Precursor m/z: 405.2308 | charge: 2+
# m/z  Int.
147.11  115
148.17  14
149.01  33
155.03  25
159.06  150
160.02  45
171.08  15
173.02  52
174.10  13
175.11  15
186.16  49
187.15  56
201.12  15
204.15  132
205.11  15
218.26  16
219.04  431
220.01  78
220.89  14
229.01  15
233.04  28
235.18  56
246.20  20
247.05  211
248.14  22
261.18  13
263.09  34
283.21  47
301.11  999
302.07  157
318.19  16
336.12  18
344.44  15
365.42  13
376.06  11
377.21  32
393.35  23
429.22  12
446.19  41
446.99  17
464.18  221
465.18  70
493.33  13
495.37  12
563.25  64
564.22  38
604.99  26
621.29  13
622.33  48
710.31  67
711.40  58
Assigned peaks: 147.11 -> y1+, 204.15 -> y2+, 301.11 -> y3+, 464.18 -> y4+, 563.25 -> y5+, 710.31 -> y6+, 247.05 -> b2+, 283.21 -> y3-H2O+, 446.19 -> y4-H2O+, 219.04 -> a2+, 465.18 -> y4+ 13C
Potential peptides:
- VFVYPGK: 0.99
PTMs: none
Monoisotopic mass: 808.4483 Da
Mass error: -1.6 ppm
From protein: Amidinotransferase (HMPREF0389_01353, D6GTB5)
Position in protein: 265-271
Observed mass: 808.447 Da
Residues whose order the peaks leave open: none

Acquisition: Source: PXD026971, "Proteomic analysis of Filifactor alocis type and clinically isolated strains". Organism: Filifactor alocis. Plate-grown cells (FAA, anaerobic, 3 days) suspended in PBS, digested with PreOmics iST kit; nano-LC C18 (EASY-Spray) 110 min gradient, Orbitrap Fusion DDA, HCD ion trap MS/MS; pooled reference sample for Progenesis label-free quantification. The proteins underwent trypsin digestion. Spectra from Orbitrap Fusion, fragmentation method HCD. Fragment tolerance: 0.5 m/z.